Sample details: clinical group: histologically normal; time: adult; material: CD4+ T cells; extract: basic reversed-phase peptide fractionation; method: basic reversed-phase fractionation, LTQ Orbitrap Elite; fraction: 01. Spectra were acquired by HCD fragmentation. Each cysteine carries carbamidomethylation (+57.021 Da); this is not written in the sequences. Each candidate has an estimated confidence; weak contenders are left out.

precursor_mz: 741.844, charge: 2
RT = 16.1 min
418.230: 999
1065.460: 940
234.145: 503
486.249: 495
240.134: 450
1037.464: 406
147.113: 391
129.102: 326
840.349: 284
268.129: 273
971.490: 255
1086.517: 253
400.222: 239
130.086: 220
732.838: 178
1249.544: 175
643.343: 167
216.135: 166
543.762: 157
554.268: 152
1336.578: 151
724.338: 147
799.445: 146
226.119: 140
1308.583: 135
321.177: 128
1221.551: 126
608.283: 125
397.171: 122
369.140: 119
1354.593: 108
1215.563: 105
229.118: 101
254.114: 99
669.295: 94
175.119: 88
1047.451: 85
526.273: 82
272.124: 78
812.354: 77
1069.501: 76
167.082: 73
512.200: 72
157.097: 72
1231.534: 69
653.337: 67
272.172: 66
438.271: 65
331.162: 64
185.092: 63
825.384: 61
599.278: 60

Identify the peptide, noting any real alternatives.
[-17.0265]-QGVEDGDRPQPSSK
How sure: 99%
Next best: -

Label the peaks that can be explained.
129.102 [y1-H2O], 130.086 [y1-NH3], 147.113 [y1], 157.097 [internal GV], 167.082 [internal PS-H2O], 185.092 [internal PS], 216.135 [y2-H2O], 226.119 [internal PQ], 229.118 [internal VE], 234.145 [y2], 240.134 [a3], 254.114 [internal PSS-H2O], 268.129 [b3], 272.124 [internal PSS], 321.177 [y3], 397.171 [b4], 400.222 [y7++], 418.230 [y4], 486.249 [y9++], 512.200 [b5], 543.762 [y10++], 599.278 [y11-H2O++], 608.283 [y11++], 643.343 [y6], 732.838 [prec-H2O++], 799.445 [y7], 812.354 [a8], 840.349 [b8], 971.490 [y9], 1037.464 [a10], 1047.451 [b10-H2O], 1065.460 [b10], 1069.501 [y10-NH3], 1086.517 [y10], 1215.563 [y11], 1221.551 [a12], 1231.534 [b12-H2O], 1249.544 [b12], 1308.583 [a13], 1336.578 [b13]

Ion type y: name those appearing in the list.
y1, y2, y3, y4, y6, y7, y9, y10 and y11.